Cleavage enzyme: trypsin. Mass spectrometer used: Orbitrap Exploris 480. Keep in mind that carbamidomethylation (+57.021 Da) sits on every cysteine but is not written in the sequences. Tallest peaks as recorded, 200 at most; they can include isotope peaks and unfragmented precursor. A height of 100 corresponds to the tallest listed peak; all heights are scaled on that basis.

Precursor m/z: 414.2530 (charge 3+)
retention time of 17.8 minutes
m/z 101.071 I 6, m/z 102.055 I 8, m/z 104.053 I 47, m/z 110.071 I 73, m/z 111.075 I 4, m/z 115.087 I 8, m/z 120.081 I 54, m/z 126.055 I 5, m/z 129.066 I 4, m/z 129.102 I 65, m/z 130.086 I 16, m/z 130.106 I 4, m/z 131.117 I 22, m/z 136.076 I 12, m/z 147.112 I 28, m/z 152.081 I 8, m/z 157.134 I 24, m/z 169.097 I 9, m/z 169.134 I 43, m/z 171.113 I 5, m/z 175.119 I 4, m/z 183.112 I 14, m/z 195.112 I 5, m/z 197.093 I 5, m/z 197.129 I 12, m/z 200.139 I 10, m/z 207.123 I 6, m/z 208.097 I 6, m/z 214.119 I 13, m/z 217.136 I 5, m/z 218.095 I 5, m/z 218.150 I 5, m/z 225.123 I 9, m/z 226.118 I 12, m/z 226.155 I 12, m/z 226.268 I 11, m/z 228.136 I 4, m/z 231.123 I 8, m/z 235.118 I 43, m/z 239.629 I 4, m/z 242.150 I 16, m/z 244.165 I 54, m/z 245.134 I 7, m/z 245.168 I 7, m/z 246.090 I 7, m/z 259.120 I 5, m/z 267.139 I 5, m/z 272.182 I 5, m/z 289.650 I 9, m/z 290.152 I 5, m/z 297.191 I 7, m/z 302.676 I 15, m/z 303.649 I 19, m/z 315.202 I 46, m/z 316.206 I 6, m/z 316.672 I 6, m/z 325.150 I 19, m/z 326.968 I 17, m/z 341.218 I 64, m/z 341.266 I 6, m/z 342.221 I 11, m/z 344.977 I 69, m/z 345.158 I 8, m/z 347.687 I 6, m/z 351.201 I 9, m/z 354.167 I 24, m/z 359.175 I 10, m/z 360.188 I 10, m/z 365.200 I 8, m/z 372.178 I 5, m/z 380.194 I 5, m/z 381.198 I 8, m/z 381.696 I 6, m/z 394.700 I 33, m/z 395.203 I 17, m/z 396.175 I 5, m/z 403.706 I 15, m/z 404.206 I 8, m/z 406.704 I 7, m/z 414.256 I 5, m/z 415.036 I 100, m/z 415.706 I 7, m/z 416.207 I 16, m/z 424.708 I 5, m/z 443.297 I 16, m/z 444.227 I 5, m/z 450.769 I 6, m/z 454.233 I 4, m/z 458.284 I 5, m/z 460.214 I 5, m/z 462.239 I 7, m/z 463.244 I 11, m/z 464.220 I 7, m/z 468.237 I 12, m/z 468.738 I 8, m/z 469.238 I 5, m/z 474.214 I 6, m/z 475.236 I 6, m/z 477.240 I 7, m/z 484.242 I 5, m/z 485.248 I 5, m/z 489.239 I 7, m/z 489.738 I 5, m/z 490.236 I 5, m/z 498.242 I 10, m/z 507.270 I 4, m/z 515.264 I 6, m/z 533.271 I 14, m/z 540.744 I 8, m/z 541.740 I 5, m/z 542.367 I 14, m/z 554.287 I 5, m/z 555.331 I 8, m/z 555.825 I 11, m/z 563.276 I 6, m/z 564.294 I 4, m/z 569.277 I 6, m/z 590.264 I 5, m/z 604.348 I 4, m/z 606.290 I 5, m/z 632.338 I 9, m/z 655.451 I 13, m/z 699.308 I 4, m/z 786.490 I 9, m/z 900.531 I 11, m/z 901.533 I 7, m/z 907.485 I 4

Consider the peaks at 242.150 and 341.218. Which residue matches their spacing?
The distance between the peaks is 99.068, which fits the residue mass of valine (V), 99.068.

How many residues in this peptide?
It has 11 residues.

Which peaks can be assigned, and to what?
147.112 is y1 | 218.150 is y2 | 315.202 is y3 | 443.297 is y4 | 542.367 is y5 | 655.451 is y6 | 786.490 is y7 | 900.531 is y8 | 450.769 is y8++ | 242.150 is b2 | 341.218 is b3 | 129.102 is y1-H2O | 130.086 is y1-NH3 | 200.139 is y2-H2O | 297.191 is y3-H2O | 555.825 is y10-NH3++ | 225.123 is b2-NH3 | 569.277 is b5-NH3 | 414.256 is parent+++ | 345.158 is VNM internal | 359.175 is NML internal | 101.071 is imm Q | 104.053 is imm M | 130.106 is y1-H2O M+1 | 316.206 is y3 M+1 | 342.221 is b3 M+1 | 901.533 is y8 M+1

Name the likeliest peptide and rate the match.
{"LQVNMLVKPAK": 0.99}

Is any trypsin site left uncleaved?
No missed cleavages.

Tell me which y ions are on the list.
y1, y2, y3, y4, y5, y6, y7 and y8.